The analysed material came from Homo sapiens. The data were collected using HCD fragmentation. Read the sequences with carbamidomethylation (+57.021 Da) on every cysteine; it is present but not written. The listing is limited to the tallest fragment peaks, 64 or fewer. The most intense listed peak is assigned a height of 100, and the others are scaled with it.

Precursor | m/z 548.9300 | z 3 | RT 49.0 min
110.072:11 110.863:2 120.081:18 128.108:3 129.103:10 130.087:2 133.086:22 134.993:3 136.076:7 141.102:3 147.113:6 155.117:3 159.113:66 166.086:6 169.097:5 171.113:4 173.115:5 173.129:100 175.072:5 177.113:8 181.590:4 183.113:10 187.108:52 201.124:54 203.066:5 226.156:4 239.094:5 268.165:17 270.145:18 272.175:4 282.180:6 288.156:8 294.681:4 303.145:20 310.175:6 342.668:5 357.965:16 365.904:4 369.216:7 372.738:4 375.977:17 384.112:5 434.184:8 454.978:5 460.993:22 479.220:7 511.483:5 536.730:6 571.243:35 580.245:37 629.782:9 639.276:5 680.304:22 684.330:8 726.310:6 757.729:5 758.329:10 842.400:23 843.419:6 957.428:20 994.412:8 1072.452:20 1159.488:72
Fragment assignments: 166.086 [y1], 303.145 [y2], 434.184 [y3], 571.243 [y4], 684.330 [y5], 342.668 [y5++], 842.400 [y7], 957.428 [y8], 479.220 [y8++], 1072.452 [y9], 536.730 [y9++], 1159.488 [y10], 580.245 [y10++], 629.782 [y11++], 680.304 [y12++], 187.108 [b2], 169.097 [b2-H2O], 268.165 [b3-H2O], 369.216 [b4-H2O], 159.113 [a2], 173.129 [internal VT-CO], 175.072 [internal SD-CO], 183.113 [internal VT-H2O], 201.124 [internal VT], 203.066 [internal SD], 270.145 [internal SVT-H2O], 288.156 [internal SVT], 110.072 [immonium H], 120.081 [immonium F]
Best match: VSVTVSDDGTLHMHF
Estimated probability: 0.99
Chemical formula: C71H109N19O24S
Bonds covered: 12 of 14
Source protein: RNA-binding protein NOB1 (NOB1, Q9ULX3)
Precursor neutral mass: 1643.768 Da